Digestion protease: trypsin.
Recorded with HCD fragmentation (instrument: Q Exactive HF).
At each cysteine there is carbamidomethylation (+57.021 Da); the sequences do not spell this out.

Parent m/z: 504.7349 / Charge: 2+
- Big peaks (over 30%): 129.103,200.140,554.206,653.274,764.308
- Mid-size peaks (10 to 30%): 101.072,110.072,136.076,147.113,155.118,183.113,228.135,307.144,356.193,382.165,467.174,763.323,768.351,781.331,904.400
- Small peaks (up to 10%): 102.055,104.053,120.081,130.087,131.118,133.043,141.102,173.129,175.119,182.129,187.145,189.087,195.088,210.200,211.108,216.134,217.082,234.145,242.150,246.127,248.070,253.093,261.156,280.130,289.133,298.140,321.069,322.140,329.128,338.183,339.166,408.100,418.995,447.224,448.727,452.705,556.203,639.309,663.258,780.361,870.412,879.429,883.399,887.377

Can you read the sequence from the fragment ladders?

A neutral mass of 1007.455 Da follows from the precursor at m/z 504.7349 with charge 2+.

The y series goes from the C-terminus, and its starting value is water plus a proton (19.018):
y1 147.113: +128.095 = K
y2 307.144: +160.031 = C(+57.02)
y3 467.174: +160.030 = C(+57.02)
y4 554.206: +87.032 = S
y5 653.274: +99.068 = V
y6 781.331: +128.057 = Q
Last y ion to whole peptide (MH+): 227.13 = a gap (could be A + R, or L/I + N, or Q + V, in either order)

The b ions, taken from the N-terminus, build up from a proton (1.007):
b2 228.135: +227.128 = a gap (could be A + R, or L/I + N, or Q + V, in either order)
b3 356.193: +128.058 = Q

Putting the steps together: <gap 227.128>QVSCCK. This is not a full sequence.

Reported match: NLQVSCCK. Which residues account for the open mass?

- NL: calculated 227.127, observed 227.128
Peptide mass: 1007.453 Da (calculated).

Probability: 99%
Peak annotations:
| m/z | ion |
|---|---|
| 200.140 | a2 |
| 554.206 | y4 |
| 129.103 | y1-H2O |
| 653.274 | y5 |
| 764.308 | y6-NH3 |
| 307.144 | y2 |
| 781.331 | y6 |
| 101.072 | imm Q |
| 228.135 | b2 |
| 467.174 | y3 |
| 356.193 | b3 |
| 147.113 | y1 |
| 382.165 | y6-H2O 2+ |
| 763.323 | y6-H2O |
| 133.043 | imm C(cam) |
| 130.087 | y1-NH3 |
| 211.108 | b2-NH3 |
| 242.150 | internal LQ |
| 339.166 | b3-NH3 |
| 289.133 | y2-H2O |
| 408.100 | internal SCC |
| 338.183 | b3-H2O |
| 321.069 | internal CC |
| 248.070 | internal SC |